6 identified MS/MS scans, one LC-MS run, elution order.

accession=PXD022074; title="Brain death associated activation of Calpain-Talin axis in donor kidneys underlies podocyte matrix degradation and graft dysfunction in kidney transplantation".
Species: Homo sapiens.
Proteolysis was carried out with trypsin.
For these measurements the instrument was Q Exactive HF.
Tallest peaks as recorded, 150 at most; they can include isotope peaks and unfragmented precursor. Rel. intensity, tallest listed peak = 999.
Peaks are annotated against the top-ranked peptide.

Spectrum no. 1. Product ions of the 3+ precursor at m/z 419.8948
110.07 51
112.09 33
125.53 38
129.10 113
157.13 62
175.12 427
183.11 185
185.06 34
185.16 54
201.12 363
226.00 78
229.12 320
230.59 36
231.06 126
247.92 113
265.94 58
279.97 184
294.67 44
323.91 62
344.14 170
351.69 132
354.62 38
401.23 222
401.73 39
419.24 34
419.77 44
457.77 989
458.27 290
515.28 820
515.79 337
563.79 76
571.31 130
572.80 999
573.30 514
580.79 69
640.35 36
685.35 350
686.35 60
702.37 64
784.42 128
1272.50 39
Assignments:
175.12  y1 +R
294.67  y4++ +WAR
702.37  y5 +N
351.69  y5++
401.23  y6++ +V
457.77  y7++ +L
515.28  y8++ +D
572.80  y9++ +D
229.12  b2 +LD
344.14  b3 +D
571.31  y4-NH3
685.35  y5-NH3
784.42  y6-NH3
563.79  y9-H2O++
201.12  a2
231.06  internal DD
112.09  imm(R-NH3)
401.73  y6++ isotope
458.27  y7++ isotope
515.79  y8++ isotope
573.30  y9++ isotope
686.35  y5-NH3 isotope
Call: LDDLVNWARR
Confidence in the match: 99%
Not ruled out: none close
Molecular formula: C55H88N18O16
Error: +0.0 ppm
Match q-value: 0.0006

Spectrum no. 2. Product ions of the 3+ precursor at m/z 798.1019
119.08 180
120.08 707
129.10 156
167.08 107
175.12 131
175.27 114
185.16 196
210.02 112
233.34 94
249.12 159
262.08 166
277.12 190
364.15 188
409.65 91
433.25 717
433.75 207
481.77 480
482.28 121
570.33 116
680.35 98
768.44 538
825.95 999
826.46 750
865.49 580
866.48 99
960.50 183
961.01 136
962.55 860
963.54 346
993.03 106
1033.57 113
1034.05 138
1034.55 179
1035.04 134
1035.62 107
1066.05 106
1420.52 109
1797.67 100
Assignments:
175.12  y1 +R
570.33  y5
768.44  y7 +PT
865.49  y8 +P
433.25  y8++
962.55  y9 +P
481.77  y9++
1033.57  y10 +A
866.48  y16++
277.12  b2 +FE
364.15  b3 +S
680.35  b12++
960.50  b18++
249.12  a2
120.08  imm(F)
433.75  y8++ isotope
482.28  y9++ isotope
961.01  b18++ isotope
Call: FESIAIAQEKLEAPPPTPGQLR
Confidence in the match: 90%
Not ruled out: none close
Molecular formula: C108H174N28O33
Error: +1.7 ppm
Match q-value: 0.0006

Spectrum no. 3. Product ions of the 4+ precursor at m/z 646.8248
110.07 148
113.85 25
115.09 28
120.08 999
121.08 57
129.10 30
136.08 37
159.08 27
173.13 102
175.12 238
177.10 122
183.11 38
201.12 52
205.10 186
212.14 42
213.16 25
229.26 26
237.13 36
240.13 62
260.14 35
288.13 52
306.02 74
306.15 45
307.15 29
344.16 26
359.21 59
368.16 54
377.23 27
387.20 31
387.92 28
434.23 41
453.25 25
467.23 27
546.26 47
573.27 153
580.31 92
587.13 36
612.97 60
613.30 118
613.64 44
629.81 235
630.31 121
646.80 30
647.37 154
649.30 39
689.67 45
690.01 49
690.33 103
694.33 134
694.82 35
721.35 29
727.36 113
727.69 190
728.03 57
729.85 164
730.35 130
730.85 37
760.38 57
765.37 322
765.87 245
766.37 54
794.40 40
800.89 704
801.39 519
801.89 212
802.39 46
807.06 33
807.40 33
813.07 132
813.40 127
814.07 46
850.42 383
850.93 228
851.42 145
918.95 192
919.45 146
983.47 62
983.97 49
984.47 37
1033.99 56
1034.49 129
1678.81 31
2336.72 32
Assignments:
175.12  y1 +R
546.26  y6
573.27  y12++
629.81  y13++ +L
694.33  y14++ +E
729.85  y15++ +A
765.37  y16++ +A
800.89  y17++ +A
850.42  y18++ +V
918.95  y19++ +H
612.97  y19+++
983.47  y20++ +E
1033.99  y21++ +T
689.67  y21+++
727.36  y22+++ +L
760.38  y23+++ +V
813.07  y25+++ +GT
205.10  b2 +FG
306.15  b3 +T
727.69  b22+++
288.13  b3-H2O
387.20  b4-H2O
434.23  b8-H2O++
177.10  a2
159.08  internal GT
173.13  internal TV-CO
183.11  internal TV-H2O
201.12  internal TV
213.16  internal VL
237.13  internal HV
368.16  internal TEH
110.07  imm(H)
120.08  imm(F)
121.08  imm(F) isotope
613.30  y19+++ isotope
613.64  y19+++ 2nd isotope
630.31  y13++ isotope
690.01  y21+++ isotope
690.33  y21+++ 2nd isotope
728.03  b22+++ isotope
730.35  y15++ isotope
730.85  y15++ 2nd isotope
765.87  y16++ isotope
766.37  y16++ 2nd isotope
801.39  y17++ isotope
801.89  y17++ 2nd isotope
802.39  y17++ 3rd isotope
813.40  y25+++ isotope
919.45  y19++ isotope
983.97  y20++ isotope
984.47  y20++ 2nd isotope
1034.49  y21++ isotope
Call: FGTVLTEHVAAAELGARGEEAAGGDR
Confidence in the match: 99%
Not ruled out: none close
Molecular formula: C109H174N34O39
Error: +0.9 ppm
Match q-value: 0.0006

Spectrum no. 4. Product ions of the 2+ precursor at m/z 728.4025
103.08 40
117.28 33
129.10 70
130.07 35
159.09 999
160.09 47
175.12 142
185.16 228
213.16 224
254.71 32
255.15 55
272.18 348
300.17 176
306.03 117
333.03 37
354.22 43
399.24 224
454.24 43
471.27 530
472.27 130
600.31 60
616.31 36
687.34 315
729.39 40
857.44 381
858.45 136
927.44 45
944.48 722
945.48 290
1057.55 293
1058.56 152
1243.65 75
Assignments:
175.12  y1 +R
471.27  y5
600.31  y6 +E
687.34  y7 +S
857.44  y9 +GL
944.48  y10 +S
1057.55  y11 +L
1243.65  y12 +W
213.16  b2 +VL
399.24  b3 +W
300.17  y3-NH3
454.24  y5-NH3
185.16  a2
159.09  imm(W)
160.09  imm(W) isotope
472.27  y5 isotope
858.45  y9 isotope
945.48  y10 isotope
1058.56  y11 isotope
Call: VLWLSGLSEPGAAR
Confidence in the match: 99%
Not ruled out: none close
Molecular formula: C66H106N18O19
Error: +1.6 ppm
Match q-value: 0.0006

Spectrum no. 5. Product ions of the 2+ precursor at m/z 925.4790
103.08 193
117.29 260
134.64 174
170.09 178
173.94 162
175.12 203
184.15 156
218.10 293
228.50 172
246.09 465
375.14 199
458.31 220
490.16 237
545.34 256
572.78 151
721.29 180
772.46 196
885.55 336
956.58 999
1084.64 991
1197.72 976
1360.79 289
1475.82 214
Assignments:
175.12  y1 +R
458.31  y4 +LAV
545.34  y5 +S
772.46  y7 +NI
885.55  y8 +L
956.58  y9 +A
1084.64  y10 +Q
1197.72  y11 +L
1360.79  y12 +Y
1475.82  y13 +D
246.09  b2 +NM
375.14  b3 +E
490.16  b4 +D
218.10  a2
Call: NMEDYLQALNISLAVR
Confidence in the match: 99%
Not ruled out: none close
Molecular formula: C80H132N22O26S
Error: +1.7 ppm
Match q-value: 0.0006

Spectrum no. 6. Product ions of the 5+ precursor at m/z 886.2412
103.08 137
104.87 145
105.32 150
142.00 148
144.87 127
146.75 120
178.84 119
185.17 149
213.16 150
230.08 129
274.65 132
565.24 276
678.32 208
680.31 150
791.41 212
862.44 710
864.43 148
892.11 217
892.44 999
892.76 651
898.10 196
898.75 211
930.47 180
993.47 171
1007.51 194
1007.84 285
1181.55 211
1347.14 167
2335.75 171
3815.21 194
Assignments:
565.24  y4
678.32  y5 +L
791.41  y6 +L
862.44  y7 +A
993.47  y8 +M
1181.55  y10 +ST
213.16  b2 +VI
892.44  b15++
864.43  b24+++
898.10  b25+++ +T
185.17  a2
230.08  internal DN
Call: VIC[+57.0215]EMKVEEEHTNAIGTLHGGLTATLVDNISTMALLC[+57.0215]TER
Confidence in the match: 90%
Not ruled out: none close
Molecular formula: C186H312N52O64S4
Error: +1.3 ppm
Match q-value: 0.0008